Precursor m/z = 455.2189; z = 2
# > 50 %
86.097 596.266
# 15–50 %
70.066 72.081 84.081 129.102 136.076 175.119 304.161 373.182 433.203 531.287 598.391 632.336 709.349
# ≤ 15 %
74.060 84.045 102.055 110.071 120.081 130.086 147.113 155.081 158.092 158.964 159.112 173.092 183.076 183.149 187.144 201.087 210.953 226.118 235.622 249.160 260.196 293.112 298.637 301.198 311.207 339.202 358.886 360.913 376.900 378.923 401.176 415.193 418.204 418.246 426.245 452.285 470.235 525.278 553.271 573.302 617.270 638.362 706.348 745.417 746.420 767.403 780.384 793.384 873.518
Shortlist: {"EALYEER": "99%"}
Mods: none; Chemical formula: C39H60N10O15; Theoretical neutral mass: 908.4240 Da; Share of listed intensity explained: 47%; Bond coverage: 6 of 6; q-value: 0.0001; From protein: Uncharacterized protein (NVIE_007860, A0A060HI81); Position in protein: 207-213; Protein's organism: Nitrososphaera viennensis; Residues whose order the peaks leave open: none
Peak annotations:
mz,ion
175.119,y1 +R
304.161,y2 +E
433.203,y3 +E
596.266,y4 +Y
298.637,y4++
709.349,y5 +L
780.384,y6 +A
201.087,b2 +EA
158.092,y1-NH3
415.193,y3-H2O
183.076,b2-H2O
102.055,a1
173.092,a2
293.112,internal YE
84.045,E-H2O immonium
86.097,L/I immonium
136.076,Y immonium

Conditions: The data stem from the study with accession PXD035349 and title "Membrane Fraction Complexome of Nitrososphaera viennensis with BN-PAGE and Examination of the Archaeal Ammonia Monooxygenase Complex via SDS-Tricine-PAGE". Sample organism: Nitrososphaera viennensis EN76. The sample: strain: EN76; material: membrane fraction; medium: freshwater medium with ammonium chloride and pyruvate; setting: continuous bioreactor culture; extract: n-dodecyl-beta-D-maltoside solubilised membrane proteins, gel bands. For digestion, trypsin was used. Tandem mass spectra were obtained on Q Exactive HF. Peaks come from MaxQuant's processed lists, in which most multiply charged fragments are given as 1+.